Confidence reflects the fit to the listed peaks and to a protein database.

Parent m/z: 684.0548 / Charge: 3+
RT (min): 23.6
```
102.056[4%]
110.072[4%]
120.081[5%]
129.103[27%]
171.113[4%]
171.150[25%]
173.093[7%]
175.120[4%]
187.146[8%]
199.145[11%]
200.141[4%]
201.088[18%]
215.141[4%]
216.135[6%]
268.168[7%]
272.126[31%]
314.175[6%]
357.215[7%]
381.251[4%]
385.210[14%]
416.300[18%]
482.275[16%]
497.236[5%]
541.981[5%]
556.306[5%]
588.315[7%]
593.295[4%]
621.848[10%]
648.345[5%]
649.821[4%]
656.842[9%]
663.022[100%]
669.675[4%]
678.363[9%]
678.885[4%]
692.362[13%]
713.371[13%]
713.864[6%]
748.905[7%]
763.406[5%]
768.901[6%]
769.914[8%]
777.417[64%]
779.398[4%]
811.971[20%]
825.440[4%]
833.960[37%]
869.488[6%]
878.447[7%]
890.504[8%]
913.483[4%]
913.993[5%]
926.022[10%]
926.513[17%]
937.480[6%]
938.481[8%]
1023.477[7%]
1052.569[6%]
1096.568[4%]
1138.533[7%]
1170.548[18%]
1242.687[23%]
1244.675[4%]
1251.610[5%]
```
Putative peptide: VVDNPGLLPQSKYHLEIK
Match probability: 0.60
Peaks accounted for: Imm-E at 102.056; Imm-H at 110.072; y1-H2O at 129.103; a2 at 171.150; b2 at 199.145; b3 at 314.175; y10^2 at 621.848; y14^2 at 811.971; y16^2 at 926.513; y10 at 1242.687

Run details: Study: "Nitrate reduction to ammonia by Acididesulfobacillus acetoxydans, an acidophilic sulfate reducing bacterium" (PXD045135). The sample is from Acididesulfobacillus acetoxydans. Sample details: strain: DSM 29876; material: cells; medium: anoxic basal medium with glycerol and yeast extract; time: mid-exponential phase; treatment: sulfate as electron acceptor (20 mM sulfate). Proteolytic enzyme: trypsin. Data were collected with HCD fragmentation on Orbitrap Exploris 480.